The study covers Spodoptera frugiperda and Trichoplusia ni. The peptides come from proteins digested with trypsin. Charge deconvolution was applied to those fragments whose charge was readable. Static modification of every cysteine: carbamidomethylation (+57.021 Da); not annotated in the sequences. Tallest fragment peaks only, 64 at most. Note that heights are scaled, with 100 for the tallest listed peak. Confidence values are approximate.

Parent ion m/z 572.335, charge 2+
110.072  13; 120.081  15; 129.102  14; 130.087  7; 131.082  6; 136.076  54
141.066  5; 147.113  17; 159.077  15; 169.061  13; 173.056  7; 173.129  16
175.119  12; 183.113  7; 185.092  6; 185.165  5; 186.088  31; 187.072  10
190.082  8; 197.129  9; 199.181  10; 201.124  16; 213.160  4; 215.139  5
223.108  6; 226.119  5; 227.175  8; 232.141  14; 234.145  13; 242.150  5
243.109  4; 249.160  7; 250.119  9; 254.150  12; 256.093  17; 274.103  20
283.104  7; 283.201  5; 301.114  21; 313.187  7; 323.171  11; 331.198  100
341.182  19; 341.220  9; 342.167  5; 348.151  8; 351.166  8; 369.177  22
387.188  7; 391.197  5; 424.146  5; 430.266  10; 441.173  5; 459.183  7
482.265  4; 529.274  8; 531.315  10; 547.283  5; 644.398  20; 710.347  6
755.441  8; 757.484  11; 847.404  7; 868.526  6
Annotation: {"129.102": "y1-H2O", "130.087": "y1-NH3", "147.113": "y1", "159.077": "a2", "169.061": "b2-H2O", "187.072": "b2", "234.145": "y2", "256.093": "b3-H2O", "274.103": "b3", "313.187": "y3-H2O", "331.198": "y3", "369.177": "b4-H2O", "387.188": "b4", "430.266": "y4", "482.265": "b5-H2O", "531.315": "y5", "644.398": "y6", "757.484": "y7"}
Top candidate: EGSLLLTVPSK (almost certain, 99%)
Mods: none; Molecular formula: C51H90N12O17; Explained intensity: 41%; Cleavages seen: 9 of 10; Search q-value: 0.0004